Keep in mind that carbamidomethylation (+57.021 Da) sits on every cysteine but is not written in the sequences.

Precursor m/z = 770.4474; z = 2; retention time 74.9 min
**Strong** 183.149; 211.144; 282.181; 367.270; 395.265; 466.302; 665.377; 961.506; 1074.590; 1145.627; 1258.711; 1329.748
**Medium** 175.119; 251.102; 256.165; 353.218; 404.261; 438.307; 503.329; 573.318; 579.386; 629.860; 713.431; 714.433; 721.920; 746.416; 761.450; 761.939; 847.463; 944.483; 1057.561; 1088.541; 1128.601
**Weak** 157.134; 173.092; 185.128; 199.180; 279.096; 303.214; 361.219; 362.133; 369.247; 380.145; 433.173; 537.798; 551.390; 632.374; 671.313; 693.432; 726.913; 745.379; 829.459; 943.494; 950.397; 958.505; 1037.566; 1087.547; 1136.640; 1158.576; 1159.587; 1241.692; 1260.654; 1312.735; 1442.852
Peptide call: PIAIALNTNEVTKR
ID confidence: 0.99
Alternative assignments: none
Modified residues: none
Chemical formula: C67H118N20O21
Mass error: +1.4 ppm
Matched intensity: 89%
Measured neutral mass: 1538.880 Da
Order taken from the database: none
Fragment annotation:
| m/z | ion |
|---|---|
| 157.134 | int IA-CO |
| 175.119 | y1 |
| 183.149 | a2 |
| 185.128 | int IA |
| 211.144 | b2 |
| 256.165 | int AIA |
| 282.181 | b3 |
| 303.214 | y2 |
| 367.270 | a4 |
| 369.247 | int IAIA |
| 395.265 | b4 |
| 404.261 | y3 |
| 438.307 | a5 |
| 466.302 | b5 |
| 503.329 | y4 |
| 537.798 | y9^2+ |
| 551.390 | a6 |
| 573.318 | y10^2+ |
| 579.386 | b6 |
| 629.860 | y11^2+ |
| 632.374 | y5 |
| 665.377 | y12^2+ |
| 693.432 | b7 |
| 721.920 | y13^2+ |
| 746.416 | y6 |
| 761.939 | prec-NH3^2+ |
| 829.459 | y7-H2O |
| 847.463 | y7 |
| 943.494 | y8-H2O |
| 944.483 | y8-NH3 |
| 961.506 | y8 |
| 1037.566 | b10 |
| 1057.561 | y9-NH3 |
| 1074.590 | y9 |
| 1128.601 | y10-NH3 |
| 1136.640 | b11 |
| 1145.627 | y10 |
| 1241.692 | y11-NH3 |
| 1258.711 | y11 |
| 1329.748 | y12 |

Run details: The peptides result from digestion with trypsin. Fragmentation was carried out by HCD, with Orbitrap Exploris 480 as the instrument.